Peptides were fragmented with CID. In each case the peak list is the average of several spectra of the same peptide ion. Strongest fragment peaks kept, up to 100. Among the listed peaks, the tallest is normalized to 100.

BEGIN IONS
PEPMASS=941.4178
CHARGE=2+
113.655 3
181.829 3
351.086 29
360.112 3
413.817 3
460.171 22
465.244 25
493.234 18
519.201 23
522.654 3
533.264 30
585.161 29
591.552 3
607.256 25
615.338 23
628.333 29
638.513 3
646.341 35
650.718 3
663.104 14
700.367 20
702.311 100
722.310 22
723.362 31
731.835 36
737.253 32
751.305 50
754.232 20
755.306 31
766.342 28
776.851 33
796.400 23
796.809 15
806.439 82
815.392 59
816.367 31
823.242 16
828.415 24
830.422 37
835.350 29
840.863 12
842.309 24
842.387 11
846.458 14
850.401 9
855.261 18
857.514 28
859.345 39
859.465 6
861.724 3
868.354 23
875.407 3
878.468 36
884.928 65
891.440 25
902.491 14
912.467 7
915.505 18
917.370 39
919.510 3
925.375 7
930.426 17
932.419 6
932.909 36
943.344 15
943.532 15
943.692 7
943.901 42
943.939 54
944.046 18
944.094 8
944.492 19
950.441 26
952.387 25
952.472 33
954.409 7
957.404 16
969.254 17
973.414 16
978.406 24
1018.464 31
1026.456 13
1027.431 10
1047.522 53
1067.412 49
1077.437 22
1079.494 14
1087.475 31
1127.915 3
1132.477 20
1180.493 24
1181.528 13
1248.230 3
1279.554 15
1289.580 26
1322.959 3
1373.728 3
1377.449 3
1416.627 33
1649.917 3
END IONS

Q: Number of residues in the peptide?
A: Residue count: 16.

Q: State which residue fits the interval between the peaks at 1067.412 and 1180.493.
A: Taking the difference yields 113.081, in agreement with leucine or isoleucine (L/I), residue mass 113.084.

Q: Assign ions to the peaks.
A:
y4 493.234
y6 722.310
y8 952.387
y9 1067.412
y10 1180.493
y11 1279.554
y12 1416.627
y14^2+ 816.367
b6 702.311
b7 815.392
b8 930.426
b15^2+ 868.354
b15-H2O^2+ 859.345
parent-H2O^2+ 932.419
parent-NH3^2+ 932.909
internal-HVID 465.244

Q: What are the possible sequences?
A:
  SYNTHVIDTEDNC(+57.02)SVK, probability 99%

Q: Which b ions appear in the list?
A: b6, b7, b8 and b15.

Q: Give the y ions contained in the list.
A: y4, y6, y8, y9, y10, y11, y12 and y14.

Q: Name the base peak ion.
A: m/z 702.311, ion b6, the first 6 residues (SYNTHV), charge 1+.